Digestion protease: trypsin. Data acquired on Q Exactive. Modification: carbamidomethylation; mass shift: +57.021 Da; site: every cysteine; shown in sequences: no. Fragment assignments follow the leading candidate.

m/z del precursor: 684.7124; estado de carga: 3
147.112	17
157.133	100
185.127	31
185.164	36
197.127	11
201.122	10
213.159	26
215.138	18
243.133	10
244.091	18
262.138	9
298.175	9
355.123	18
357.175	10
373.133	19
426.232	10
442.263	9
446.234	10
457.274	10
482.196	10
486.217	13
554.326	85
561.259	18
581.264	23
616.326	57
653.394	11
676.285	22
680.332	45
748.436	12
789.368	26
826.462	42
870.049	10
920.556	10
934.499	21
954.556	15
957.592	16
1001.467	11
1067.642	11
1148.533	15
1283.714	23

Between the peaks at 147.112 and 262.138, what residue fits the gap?
Gap 115.026: aspartate (D), residue mass 115.027.

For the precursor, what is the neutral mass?
By the relation M = (m/z − 1.00728) × 3, M is 2051.115 Da.

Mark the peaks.
147.112 is y1+, 262.138 is y2+, 616.326 is y6+, 826.462 is y8+, 954.556 is y9+, 1067.642 is y10+, 1283.714 is y12+, 748.436 is y14++, 934.499 is y17++, 185.127 is b2+, 157.133 is a2+, 355.123 is int EDQ-H2O, 357.175 is int DQL, 373.133 is int EDQ, 442.263 is int QLVT, 486.217 is int IEDQ

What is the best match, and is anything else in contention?
AIEDQLVTDIKPIPGSIDK - very high
Probable co-eluting peptide: SGHEAVVPSVCFMVPPVNK, charge 3, m/z 685.35; its peaks: 457.274 is y4+, 482.196 is b5+, 554.326 is y5+, 581.264 is b6+, 653.394 is y6+, 680.332 is b7+